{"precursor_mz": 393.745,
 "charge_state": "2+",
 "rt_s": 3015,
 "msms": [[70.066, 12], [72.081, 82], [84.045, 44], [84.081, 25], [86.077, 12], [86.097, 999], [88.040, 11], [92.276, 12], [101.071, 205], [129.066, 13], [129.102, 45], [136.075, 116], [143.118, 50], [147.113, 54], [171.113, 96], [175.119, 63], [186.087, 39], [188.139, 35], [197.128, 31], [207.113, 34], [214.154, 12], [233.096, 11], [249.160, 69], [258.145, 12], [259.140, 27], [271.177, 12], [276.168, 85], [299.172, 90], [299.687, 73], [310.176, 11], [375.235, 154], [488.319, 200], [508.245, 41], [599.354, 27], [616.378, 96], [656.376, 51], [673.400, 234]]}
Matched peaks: 175.119 is y1 | 276.168 is y2 | 375.235 is y3 | 488.319 is y4 | 616.378 is y5 | 673.400 is y6 | 171.113 is b2 | 299.172 is b3 | 259.140 is y2-NH3 | 599.354 is y5-NH3 | 299.687 is y5-H2O++ | 656.376 is y6-NH3 | 143.118 is a2 | 271.177 is a3 | 186.087 is int GQ | 72.081 is imm. V | 84.045 is imm. Q-NH3 | 86.097 is imm. L/I | 101.071 is imm. Q
Best hit: LGQIVTR
Match confidence: almost certain
Other contenders: n/a
PTMs: none | Matched intensity: 82% | Cleavages seen: 6 of 6 | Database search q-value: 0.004 | Observed mass: 785.475 Da | Peptide ends: one end was not made by the enzyme | Order not fixed by the main ion series: none

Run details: Recorded for this sample: organism: Thalassiosira pseudonana; strain: CCMP1335; material: whole cells; treatment: zinc added (no cobalt); time: log phase; medium: EDTA-buffered trace metal seawater medium. Proteolytic enzyme: trypsin. Spectrometer: Q Exactive.